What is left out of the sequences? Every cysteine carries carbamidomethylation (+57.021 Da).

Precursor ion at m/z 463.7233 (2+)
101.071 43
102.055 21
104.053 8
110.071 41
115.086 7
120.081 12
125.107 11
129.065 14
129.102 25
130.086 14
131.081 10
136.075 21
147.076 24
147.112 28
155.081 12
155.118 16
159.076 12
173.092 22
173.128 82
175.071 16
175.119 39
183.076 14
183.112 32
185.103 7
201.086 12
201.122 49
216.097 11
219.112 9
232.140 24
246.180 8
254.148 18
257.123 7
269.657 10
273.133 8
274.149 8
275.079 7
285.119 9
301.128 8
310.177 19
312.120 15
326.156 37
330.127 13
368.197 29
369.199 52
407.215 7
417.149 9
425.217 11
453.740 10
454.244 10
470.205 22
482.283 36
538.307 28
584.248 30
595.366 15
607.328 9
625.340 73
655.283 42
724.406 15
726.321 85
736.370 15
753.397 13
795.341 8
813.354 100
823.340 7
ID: LSAANCYK, probability 99%
Calculated mass: 925.4328 Da
Error: -0.8 ppm
Intensity explained: 41%
Backbone bonds with an ion: 7 of 7
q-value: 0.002
Marked peaks:
101.071 43 ?
102.055 21 ?
104.053 8 ?
110.071 41 ?
115.086 7 ?
120.081 12 ?
125.107 11 ?
129.065 14 ?
129.102 25 y1-H2O
130.086 14 y1-NH3
131.081 10 ?
136.075 21 immonium Y
147.076 24 ?
147.112 28 y1
155.081 12 ?
155.118 16 ?
159.076 12 ?
173.092 22 ?
173.128 82 a2
175.071 16 ?
175.119 39 ?
183.076 14 ?
183.112 32 b2-H2O
185.103 7 ?
201.086 12 ?
201.122 49 b2
216.097 11 ?
219.112 9 ?
232.140 24 ?
246.180 8 ?
254.148 18 b3-H2O
257.123 7 AAN internal
269.657 10 ?
273.133 8 ?
274.149 8 ?
275.079 7 ?
285.119 9 ?
301.128 8 ?
310.177 19 y2
312.120 15 ?
326.156 37 ?
330.127 13 ?
368.197 29 ?
369.199 52 ?
407.215 7 ?
417.149 9 ?
425.217 11 ?
453.740 10 ?
454.244 10 ?
470.205 22 y3
482.283 36 ?
538.307 28 ?
584.248 30 y4
595.366 15 ?
607.328 9 ?
625.340 73 ?
655.283 42 y5
724.406 15 ?
726.321 85 y6
736.370 15 ?
753.397 13 ?
795.341 8 y7-H2O
813.354 100 y7
823.340 7 ?

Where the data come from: Species: Arabidopsis thaliana. Experimental condition: material: anthers; time: flower stage 12-15; genotype: wild type; extract: anti-FLAG immunoprecipitation. Proteolysis: trypsin. The spectra come from LTQ, and fragmentation was by HCD.